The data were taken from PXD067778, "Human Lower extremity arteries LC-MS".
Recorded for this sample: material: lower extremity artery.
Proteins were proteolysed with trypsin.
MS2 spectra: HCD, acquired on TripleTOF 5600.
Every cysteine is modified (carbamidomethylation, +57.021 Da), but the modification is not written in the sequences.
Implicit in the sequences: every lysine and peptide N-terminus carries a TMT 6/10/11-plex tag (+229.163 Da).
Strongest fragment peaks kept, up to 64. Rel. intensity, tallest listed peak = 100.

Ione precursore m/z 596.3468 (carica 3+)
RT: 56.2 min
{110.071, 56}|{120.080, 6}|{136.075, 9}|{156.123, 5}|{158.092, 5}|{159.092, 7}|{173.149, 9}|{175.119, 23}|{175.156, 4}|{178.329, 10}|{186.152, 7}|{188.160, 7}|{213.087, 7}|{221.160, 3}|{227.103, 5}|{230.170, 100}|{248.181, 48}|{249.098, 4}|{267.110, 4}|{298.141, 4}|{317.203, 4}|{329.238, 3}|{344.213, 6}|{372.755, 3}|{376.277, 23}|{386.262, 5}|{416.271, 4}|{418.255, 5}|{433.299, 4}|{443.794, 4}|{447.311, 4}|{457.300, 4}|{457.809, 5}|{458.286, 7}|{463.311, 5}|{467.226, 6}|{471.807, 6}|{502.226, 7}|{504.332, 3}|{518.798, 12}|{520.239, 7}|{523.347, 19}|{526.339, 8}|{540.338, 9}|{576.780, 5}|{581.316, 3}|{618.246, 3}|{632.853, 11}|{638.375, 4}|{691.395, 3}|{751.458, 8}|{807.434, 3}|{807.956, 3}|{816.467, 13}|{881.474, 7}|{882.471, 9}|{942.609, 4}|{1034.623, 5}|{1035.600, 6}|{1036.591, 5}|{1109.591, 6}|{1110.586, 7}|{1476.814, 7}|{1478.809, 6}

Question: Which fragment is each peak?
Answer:
- y1, 376.277
- y2, 523.347
- y3, 638.375
- y4, 751.458
- b1, 344.213
- b5, 1036.591
- b5^2+, 518.798
- b7^2+, 632.853
- immonium F, 120.080
- immonium Y, 136.075
- whole tag, 230.170

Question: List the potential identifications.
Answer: NGKYDLDFK
Conf.: 99%
Lower-ranked matches: none in contention

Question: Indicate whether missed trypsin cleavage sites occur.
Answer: n = 1; after K3.

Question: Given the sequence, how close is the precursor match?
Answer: Against the calculated m/z of 596.3484, the error is -2.7 ppm.